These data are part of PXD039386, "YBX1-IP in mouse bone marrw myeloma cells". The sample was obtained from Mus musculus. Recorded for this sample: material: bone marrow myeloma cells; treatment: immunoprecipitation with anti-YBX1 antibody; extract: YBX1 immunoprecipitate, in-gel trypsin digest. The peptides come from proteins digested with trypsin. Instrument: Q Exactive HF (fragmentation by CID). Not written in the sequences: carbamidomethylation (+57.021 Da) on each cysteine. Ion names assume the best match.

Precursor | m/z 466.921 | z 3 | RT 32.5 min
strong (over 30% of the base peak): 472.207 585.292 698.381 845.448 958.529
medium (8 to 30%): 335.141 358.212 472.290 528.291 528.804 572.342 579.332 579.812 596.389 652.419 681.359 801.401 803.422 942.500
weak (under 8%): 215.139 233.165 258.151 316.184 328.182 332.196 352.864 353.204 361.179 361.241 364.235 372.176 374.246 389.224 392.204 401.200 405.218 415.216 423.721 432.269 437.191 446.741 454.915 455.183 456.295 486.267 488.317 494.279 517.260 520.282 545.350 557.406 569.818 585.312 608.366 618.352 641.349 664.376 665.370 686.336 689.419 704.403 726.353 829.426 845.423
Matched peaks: 472.207 -> y3 +HCR | 585.292 -> y4 +I | 698.381 -> y5 +L | 845.448 -> y6 +F | 958.529 -> y7 +L | 528.291 -> y8^2 +P | 455.183 -> y3-NH3 | 681.359 -> y5-NH3 | 569.818 -> y9-H2O^2 | 215.139 -> a2 | 316.184 -> a3 | 358.212 -> internal-PLF | 364.235 -> internal-LIH | 374.246 -> internal-LFL
Top hit: EITPLFLIHCR
ID confidence: 99%
Modified residues: only the fixed ones; Theoretical neutral mass: 1397.7489 Da; Bonds covered: 6 of 10; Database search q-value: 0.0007; Protein: Desmoglein-4 (Dsg4, Q7TMD7); Precursor neutral mass: 1397.741 Da